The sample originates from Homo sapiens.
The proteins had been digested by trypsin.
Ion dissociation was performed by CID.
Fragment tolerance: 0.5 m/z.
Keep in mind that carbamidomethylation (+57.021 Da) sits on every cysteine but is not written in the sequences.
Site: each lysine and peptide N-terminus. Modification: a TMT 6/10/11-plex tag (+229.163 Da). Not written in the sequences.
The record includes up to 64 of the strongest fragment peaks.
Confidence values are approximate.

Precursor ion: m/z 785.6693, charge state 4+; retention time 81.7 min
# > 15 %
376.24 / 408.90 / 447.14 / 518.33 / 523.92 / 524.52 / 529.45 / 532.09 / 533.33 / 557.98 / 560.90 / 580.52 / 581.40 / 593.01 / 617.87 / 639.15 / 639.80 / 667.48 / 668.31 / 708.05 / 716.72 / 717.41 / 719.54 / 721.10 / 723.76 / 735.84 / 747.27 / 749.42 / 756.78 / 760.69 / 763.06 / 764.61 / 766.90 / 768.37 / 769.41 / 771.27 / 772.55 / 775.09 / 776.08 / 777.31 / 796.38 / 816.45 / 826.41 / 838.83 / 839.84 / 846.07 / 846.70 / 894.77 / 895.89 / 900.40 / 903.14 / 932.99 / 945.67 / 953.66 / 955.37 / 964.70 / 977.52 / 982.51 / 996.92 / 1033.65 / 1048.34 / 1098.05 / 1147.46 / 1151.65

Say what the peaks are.
  376.24 y1+
  408.90 y6++
  447.14 y2+
  667.48 y11++
  749.42 b5+
  796.38 y14++
  816.45 y6+
  945.67 y7+
  953.66 y17++
  977.52 b7+
  982.51 y18++
  1098.05 b20++

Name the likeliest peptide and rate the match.
SADFVVESIGSEVGSLGFAIEGPSQAK (0.99)